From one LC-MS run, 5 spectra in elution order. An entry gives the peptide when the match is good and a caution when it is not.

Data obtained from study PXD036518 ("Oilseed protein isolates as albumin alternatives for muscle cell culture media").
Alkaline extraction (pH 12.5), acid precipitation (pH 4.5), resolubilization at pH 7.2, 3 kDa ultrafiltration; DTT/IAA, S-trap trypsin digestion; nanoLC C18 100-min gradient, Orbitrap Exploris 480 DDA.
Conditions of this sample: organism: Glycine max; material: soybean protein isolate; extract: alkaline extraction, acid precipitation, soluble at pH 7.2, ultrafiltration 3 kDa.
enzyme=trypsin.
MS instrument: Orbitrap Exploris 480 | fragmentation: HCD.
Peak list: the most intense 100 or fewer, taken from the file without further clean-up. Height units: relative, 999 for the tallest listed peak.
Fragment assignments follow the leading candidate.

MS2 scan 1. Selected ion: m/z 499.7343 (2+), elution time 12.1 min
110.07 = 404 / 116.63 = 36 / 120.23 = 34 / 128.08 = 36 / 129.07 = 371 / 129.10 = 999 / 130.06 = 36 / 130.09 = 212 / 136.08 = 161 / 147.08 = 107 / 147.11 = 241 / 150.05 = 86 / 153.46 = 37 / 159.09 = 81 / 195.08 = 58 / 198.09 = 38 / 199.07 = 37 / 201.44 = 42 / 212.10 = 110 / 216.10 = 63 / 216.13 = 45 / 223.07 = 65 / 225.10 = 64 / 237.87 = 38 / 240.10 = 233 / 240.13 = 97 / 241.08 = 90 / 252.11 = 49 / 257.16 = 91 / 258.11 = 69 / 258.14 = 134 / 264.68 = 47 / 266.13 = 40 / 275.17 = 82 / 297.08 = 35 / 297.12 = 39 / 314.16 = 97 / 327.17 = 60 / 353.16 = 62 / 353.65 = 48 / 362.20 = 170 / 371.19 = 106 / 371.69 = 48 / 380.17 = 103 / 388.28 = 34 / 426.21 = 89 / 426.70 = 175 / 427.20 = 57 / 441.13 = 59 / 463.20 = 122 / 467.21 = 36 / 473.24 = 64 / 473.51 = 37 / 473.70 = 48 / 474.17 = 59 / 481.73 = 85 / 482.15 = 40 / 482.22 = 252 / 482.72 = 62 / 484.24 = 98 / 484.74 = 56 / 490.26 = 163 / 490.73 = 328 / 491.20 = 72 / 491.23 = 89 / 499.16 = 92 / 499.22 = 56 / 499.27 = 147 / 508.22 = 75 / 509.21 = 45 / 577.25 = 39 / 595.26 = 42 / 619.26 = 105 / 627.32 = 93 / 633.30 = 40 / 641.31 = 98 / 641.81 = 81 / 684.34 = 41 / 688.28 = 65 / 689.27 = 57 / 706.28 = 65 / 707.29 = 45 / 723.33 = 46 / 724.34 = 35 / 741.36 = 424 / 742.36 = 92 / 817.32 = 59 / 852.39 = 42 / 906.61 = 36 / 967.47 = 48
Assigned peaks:
147.11 y1
275.17 y2
362.20 y3
490.26 y4
627.32 y5
314.16 y5 2+
684.34 y6
741.36 y7
371.19 y7 2+
258.11 b2
509.21 b5
129.10 y1-H2O
130.09 y1-NH3
257.16 y2-H2O
258.14 y2-NH3
473.24 y4-NH3
852.39 y8-NH3
426.21 y8-H2O 2+
426.70 y8-NH3 2+
240.10 b2-H2O
241.08 b2-NH3
297.12 b3-H2O
491.20 b5-H2O
619.26 b6-H2O
706.28 b7-H2O
353.65 b7-H2O 2+
490.73 precursor-H2O 2+
198.09 int(QS-H2O)
216.10 int(QS)
252.11 int(GGH)
266.13 int(HQ)
353.16 int(HQS)
380.17 int(QGGH)
110.07 imm(H)
371.69 y7 2+ 13C
427.20 y8-NH3 2+ 13C
491.23 precursor-H2O 2+ 13C
707.29 b7-H2O 13C
742.36 y7 13C
Ranking:
1. EQGGHQSQK 99%
Modifications: none

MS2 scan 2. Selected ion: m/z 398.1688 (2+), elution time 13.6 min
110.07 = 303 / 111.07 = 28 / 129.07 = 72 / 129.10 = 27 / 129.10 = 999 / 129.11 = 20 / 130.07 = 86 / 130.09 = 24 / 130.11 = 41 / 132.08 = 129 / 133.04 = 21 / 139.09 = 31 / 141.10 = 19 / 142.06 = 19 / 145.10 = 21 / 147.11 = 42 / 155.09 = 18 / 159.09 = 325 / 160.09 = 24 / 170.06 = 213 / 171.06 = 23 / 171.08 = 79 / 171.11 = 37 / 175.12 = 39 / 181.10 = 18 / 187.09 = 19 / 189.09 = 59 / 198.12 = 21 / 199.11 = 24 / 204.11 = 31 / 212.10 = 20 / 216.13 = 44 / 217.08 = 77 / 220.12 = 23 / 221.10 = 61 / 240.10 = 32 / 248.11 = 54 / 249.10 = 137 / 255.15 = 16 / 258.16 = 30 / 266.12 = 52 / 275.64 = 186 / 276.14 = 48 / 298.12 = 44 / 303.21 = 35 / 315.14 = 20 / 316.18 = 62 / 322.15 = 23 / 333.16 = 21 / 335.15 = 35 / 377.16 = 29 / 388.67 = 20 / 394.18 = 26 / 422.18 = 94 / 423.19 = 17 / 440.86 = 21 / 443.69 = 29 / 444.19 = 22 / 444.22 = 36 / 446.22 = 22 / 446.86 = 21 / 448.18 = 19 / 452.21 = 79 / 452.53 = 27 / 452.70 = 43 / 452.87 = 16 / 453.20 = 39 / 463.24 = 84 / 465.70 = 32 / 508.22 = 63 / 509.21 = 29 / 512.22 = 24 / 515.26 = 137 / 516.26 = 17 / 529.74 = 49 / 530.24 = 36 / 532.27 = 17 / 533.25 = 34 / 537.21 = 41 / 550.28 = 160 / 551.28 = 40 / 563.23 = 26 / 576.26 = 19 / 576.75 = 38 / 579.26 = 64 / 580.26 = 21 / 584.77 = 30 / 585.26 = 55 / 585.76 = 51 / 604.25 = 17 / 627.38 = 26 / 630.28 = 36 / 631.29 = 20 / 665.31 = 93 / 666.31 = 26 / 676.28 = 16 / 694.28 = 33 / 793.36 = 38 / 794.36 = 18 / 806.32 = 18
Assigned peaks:
175.12 y1
322.15 y2
508.22 y4
579.26 y5
694.28 y6
217.08 b2
258.16 y2-CH4SO
444.22 y4-CH4SO
515.26 y5-CH4SO
630.28 y6-CH4SO
676.28 y6-H2O
189.09 a2
516.26 y5-CH4SO 13C
580.26 y5 13C
631.29 y6-CH4SO 13C
Ranking:
1. TDAGEM[Oxidation]R 75%

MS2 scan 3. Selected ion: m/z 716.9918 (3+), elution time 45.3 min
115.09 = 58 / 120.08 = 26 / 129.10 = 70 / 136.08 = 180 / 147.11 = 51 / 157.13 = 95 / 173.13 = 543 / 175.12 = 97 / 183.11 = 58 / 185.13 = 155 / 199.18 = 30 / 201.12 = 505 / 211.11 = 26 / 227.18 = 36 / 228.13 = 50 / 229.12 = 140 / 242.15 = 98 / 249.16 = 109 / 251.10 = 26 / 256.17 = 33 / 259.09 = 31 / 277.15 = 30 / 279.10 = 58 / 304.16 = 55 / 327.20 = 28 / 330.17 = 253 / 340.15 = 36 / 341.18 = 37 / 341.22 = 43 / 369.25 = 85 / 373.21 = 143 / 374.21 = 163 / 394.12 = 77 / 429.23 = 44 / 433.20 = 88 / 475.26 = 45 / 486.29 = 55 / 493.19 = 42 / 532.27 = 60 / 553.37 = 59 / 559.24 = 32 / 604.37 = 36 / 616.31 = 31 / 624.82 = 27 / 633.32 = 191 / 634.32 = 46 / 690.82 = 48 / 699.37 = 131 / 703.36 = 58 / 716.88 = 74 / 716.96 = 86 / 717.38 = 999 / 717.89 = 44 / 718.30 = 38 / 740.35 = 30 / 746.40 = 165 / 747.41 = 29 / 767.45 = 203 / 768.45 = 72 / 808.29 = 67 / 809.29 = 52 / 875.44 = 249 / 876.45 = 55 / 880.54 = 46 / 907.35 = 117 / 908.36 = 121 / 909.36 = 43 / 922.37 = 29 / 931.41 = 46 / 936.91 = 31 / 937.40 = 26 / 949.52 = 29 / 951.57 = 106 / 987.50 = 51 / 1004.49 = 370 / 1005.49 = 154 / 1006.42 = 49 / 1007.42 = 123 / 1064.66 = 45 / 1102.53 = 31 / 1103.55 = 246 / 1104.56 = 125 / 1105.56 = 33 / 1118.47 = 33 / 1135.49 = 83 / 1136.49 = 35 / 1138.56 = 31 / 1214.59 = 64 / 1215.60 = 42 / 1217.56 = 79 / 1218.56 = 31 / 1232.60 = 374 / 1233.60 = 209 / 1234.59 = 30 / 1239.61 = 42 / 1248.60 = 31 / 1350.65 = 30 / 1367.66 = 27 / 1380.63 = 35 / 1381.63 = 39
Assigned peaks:
147.11 y1
703.36 y6
987.50 y9
1102.53 y10
1217.56 y11
1380.63 y12
690.82 y12 2+
740.35 y13 2+
936.91 y16 2+
277.15 b2
129.10 y1-H2O
249.16 a2
136.08 imm(Y)
937.40 y16 2+ 13C
1218.56 y11 13C
1381.63 y12 13C
Ranking:
1. IYDYDVYN[Deamidated]DLGNPDKSEK 80%

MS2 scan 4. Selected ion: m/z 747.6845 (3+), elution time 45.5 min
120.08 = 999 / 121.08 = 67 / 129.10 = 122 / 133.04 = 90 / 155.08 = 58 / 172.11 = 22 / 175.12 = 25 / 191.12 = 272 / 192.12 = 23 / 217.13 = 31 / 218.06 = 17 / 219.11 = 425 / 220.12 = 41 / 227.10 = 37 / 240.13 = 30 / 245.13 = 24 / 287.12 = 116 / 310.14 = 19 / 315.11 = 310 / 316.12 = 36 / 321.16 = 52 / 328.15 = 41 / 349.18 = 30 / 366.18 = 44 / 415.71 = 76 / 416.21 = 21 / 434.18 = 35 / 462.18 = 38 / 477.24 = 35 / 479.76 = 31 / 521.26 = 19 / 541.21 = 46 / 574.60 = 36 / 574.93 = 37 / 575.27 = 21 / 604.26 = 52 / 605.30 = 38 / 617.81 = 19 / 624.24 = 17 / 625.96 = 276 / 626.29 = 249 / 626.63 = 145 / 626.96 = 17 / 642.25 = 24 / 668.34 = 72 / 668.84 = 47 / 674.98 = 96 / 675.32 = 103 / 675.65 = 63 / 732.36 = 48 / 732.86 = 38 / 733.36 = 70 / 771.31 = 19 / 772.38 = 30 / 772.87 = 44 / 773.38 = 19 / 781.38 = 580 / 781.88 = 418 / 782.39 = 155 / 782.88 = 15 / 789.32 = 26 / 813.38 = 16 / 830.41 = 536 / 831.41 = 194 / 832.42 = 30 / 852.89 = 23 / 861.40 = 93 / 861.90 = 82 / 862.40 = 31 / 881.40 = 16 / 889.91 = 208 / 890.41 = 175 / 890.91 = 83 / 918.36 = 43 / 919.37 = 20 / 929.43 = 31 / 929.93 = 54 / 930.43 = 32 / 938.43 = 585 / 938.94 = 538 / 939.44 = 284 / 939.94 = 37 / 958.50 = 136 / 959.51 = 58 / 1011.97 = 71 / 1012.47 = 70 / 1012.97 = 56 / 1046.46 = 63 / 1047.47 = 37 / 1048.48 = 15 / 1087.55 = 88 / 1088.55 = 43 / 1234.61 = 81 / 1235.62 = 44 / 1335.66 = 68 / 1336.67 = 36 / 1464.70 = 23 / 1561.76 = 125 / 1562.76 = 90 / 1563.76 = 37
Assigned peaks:
175.12 y1
349.18 y3
477.24 y4
605.30 y5
733.36 y6
830.41 y7
415.71 y7 2+
958.50 y8
479.76 y8 2+
1087.55 y9
1234.61 y10
617.81 y10 2+
1335.66 y11
668.34 y11 2+
1464.70 y12
1561.76 y13
781.38 y13 2+
861.40 y14 2+
889.91 y15 2+
938.43 y16 2+
625.96 y16 3+
1011.97 y17 2+
674.98 y17 3+
219.11 b2
366.18 b3
813.38 y7-NH3
772.38 y13-H2O 2+
772.87 y13-NH3 2+
852.89 y14-NH3 2+
881.40 y15-NH3 2+
929.43 y16-H2O 2+
929.93 y16-NH3 2+
191.12 a2
155.08 int(PG)
217.13 int(FP-CO)
218.06 int(GC[Carbamidomethyl])
227.10 int(PE)
245.13 int(FP)
310.14 int(PET-H2O)
315.11 int(PGC[Carbamidomethyl])
328.15 int(PET)
462.18 int(FPGC[Carbamidomethyl])
541.21 int(PGC[Carbamidomethyl]PE)
604.26 int(PETFE)
642.25 int(PGC[Carbamidomethyl]PET)
732.36 int(PETFEK)
120.08 imm(F)
133.04 imm(C(cam))
121.08 imm(F) 13C
192.12 a2 13C
220.12 b2 13C
316.12 int(PGC[Carbamidomethyl]) 13C
416.21 y7 2+ 13C
626.29 y16 3+ 13C
626.63 y16 3+ 13C2
626.96 y16 3+ 13C3
668.84 y11 2+ 13C
675.32 y17 3+ 13C
675.65 y17 3+ 13C2
773.38 y13-NH3 2+ 13C
781.88 y13 2+ 13C
782.39 y13 2+ 13C2
782.88 y13 2+ 13C3
831.41 y7 13C
832.42 y7 13C2
861.90 y14 2+ 13C
862.40 y14 2+ 13C2
890.41 y15 2+ 13C
890.91 y15 2+ 13C2
930.43 y16-NH3 2+ 13C
938.94 y16 2+ 13C
939.44 y16 2+ 13C2
939.94 y16 2+ 13C3
959.51 y8 13C
1012.47 y17 2+ 13C
1012.97 y17 2+ 13C2
1088.55 y9 13C
1235.62 y10 13C
1336.67 y11 13C
1562.76 y13 13C
1563.76 y13 13C2
Ranking:
1. FAFPGC[Carbamidomethyl]PETFEKPQQQSSR 99%
Modifications: carbamidomethylation on C6

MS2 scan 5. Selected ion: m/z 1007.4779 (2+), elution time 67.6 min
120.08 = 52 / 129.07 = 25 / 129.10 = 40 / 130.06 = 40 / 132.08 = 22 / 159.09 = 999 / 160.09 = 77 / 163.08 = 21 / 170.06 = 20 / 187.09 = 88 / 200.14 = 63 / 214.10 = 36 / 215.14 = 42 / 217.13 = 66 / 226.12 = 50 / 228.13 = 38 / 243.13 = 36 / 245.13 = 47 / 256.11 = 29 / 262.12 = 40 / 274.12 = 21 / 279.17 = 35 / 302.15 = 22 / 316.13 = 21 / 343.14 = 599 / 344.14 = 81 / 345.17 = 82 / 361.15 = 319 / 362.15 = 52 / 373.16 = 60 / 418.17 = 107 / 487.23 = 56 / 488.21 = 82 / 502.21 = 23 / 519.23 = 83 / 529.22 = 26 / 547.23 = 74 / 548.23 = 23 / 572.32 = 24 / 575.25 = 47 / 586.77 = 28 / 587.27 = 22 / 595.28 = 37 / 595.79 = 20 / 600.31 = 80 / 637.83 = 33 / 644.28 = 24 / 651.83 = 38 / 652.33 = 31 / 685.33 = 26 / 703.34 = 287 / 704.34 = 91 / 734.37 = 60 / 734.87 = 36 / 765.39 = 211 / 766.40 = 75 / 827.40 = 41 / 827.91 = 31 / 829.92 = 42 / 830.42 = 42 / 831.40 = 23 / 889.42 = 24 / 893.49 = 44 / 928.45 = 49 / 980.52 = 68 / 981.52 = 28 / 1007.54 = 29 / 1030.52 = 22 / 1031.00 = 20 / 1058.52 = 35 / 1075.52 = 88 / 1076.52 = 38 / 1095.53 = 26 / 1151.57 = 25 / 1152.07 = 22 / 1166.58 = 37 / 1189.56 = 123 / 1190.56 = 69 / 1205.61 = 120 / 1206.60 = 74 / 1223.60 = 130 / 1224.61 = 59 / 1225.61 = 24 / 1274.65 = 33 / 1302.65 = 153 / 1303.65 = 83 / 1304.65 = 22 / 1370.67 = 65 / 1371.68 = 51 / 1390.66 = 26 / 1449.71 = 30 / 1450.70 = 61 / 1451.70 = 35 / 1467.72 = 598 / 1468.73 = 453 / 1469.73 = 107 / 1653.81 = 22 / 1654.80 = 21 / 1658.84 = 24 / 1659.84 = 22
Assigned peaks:
279.17 y2
765.39 y6
893.49 y7
980.52 y8
1166.58 y10
1223.60 y11
1370.67 y12
1467.72 y13
734.37 y13 2+
1653.81 y14
827.40 y14 2+
361.15 b3
547.23 b4
644.28 b5
1449.71 y13-H2O
1450.70 y13-NH3
343.14 b3-H2O
529.22 b4-H2O
519.23 a4
200.14 int(NI-CO)
217.13 int(PF-CO)
226.12 int(PQ)
228.13 int(NI)
245.13 int(PF)
256.11 int(SW-H2O)
262.12 int(FN)
274.12 int(SW)
302.15 int(PFG)
345.17 int(WW-CO)
373.16 int(WW)
487.23 int(PQFN)
488.21 int(PFGGE)
575.25 int(PFGGES)
600.31 int(PQFNI)
120.08 imm(F)
159.09 imm(W)
160.09 imm(W) 13C
344.14 b3-H2O 13C
362.15 b3 13C
548.23 b4 13C
734.87 y13 2+ 13C
766.40 y6 13C
827.91 y14 2+ 13C
981.52 y8 13C
1224.61 y11 13C
1225.61 y11 13C2
1371.68 y12 13C
1451.70 y13-NH3 13C
1468.73 y13 13C
1469.73 y13 13C2
Ranking:
1. SSWWPFGGESKPQFNIF 99%
Modifications: none